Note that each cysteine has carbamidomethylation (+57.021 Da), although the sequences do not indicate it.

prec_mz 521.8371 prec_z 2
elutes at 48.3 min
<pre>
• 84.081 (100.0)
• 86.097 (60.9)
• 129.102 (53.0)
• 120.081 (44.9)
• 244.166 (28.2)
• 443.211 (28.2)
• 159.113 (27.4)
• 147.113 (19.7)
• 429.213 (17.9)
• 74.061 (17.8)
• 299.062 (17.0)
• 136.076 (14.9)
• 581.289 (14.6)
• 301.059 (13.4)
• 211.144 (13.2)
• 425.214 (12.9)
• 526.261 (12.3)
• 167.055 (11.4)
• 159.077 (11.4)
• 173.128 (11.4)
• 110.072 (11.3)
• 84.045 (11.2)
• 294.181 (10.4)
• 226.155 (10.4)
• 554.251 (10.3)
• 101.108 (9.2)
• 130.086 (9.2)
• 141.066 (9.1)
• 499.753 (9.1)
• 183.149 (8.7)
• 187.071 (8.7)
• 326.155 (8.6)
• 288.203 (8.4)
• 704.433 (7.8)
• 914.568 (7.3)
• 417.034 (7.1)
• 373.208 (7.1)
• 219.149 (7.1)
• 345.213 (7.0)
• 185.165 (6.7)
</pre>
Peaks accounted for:
* 147.113 = y1
* 244.166 = y2
* 345.213 = y3
* 704.433 = y6
* 914.568 = y8
* 226.155 = b2
* 129.102 = y1-H2O
* 130.086 = y1-NH3
* 101.108 = a1
* 74.061 = Imm-T
* 84.081 = Imm-K-NH3
* 86.097 = Imm-L/I
* 120.081 = Imm-F
Ranking:
* KPLIVFTPK (99%)
Chemical formula: C52H87N11O11; Theoretical neutral mass: 1041.6587 Da; Bond coverage: 6 of 8; Measured neutral mass: 1041.660 Da

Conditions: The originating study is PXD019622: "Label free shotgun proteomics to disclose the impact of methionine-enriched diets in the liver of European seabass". The origin of the sample is Dicentrarchus labrax. Recorded for this sample: material: liver; time: 85 days of feeding. Enzyme: trypsin. Measurements were performed with Q Exactive as the instrument.